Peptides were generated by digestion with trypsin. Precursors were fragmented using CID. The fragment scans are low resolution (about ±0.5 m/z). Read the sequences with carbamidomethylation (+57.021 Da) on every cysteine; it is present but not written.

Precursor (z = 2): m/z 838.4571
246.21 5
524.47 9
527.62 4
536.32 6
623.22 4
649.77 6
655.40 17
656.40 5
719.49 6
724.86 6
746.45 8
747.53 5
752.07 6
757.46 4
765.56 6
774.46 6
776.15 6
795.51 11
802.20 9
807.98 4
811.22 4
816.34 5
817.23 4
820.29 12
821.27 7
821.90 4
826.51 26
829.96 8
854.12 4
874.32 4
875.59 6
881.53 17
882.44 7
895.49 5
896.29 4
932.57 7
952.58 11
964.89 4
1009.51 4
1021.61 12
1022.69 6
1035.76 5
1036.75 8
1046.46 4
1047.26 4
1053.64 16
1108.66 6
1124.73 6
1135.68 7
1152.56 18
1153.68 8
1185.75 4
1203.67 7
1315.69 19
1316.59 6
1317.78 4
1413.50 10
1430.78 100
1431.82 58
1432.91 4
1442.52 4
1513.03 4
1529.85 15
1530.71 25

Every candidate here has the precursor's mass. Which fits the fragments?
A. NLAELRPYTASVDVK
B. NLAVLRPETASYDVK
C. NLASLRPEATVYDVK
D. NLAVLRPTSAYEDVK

C. Match counts for b and y ions: 9 for A, 9 for B, 17 for C and 9 for D.

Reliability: 99%
Marked peaks: y(2) at 246.21; y(4) at 524.47; b(6) at 655.40; b(6) 13C at 656.40; y(13)++ at 724.86; y(7) at 795.51; b(8) at 881.53; b(8) 13C at 882.44; b(9) at 952.58; y(9) at 1021.61; y(9) 13C at 1022.69; b(10) at 1053.64; a(11) at 1124.73; b(11)-NH3 at 1135.68; b(11) at 1152.56; b(11) 13C at 1153.68; b(12) at 1315.69; b(12) 13C at 1316.59; b(13) at 1430.78; b(13) 13C at 1431.82; b(14) at 1529.85